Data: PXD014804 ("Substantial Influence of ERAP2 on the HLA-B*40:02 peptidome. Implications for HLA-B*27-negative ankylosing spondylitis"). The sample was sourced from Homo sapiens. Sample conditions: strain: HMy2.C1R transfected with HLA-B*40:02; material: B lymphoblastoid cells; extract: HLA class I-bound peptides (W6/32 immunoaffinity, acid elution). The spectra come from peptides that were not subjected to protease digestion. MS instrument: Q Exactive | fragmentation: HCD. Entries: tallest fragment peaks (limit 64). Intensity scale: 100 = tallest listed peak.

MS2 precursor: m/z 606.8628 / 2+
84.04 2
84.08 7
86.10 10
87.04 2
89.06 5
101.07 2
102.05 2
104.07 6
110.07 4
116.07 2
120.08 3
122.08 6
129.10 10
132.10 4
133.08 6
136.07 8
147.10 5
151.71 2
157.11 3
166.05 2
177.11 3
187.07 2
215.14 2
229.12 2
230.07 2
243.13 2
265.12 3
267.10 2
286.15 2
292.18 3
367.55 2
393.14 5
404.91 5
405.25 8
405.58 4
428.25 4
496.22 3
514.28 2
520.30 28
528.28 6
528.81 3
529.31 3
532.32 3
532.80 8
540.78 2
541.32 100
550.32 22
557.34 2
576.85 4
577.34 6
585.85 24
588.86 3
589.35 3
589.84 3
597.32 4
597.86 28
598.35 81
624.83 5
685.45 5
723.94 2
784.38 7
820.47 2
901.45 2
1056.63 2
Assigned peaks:
* 84.04 = Imm-E-H2O
* 86.10 = Imm-L/I
* 102.05 = Imm-E
* 132.10 = y1
* 215.14 = internal EI-CO
* 243.13 = internal EI
* 286.15 = b2
* 528.28 = b4
* 528.81 = y9²⁺
* 529.31 = y9²⁺+i
* 532.32 = b9-H2O²⁺
* 532.80 = b9-NH3²⁺
* 541.32 = b9²⁺
* 597.86 = prec-H2O²⁺
* 598.35 = prec-NH3²⁺
* 685.45 = y6
* 1056.63 = y9
Peptide: REIEGRAIRL
Confidence: 85%
Next best: another sequence or form (prob. 15%)
Matched intensity: 52% | Observed mass: 1211.711 Da | Order not shown by the fragments: I3-E4, G5-R9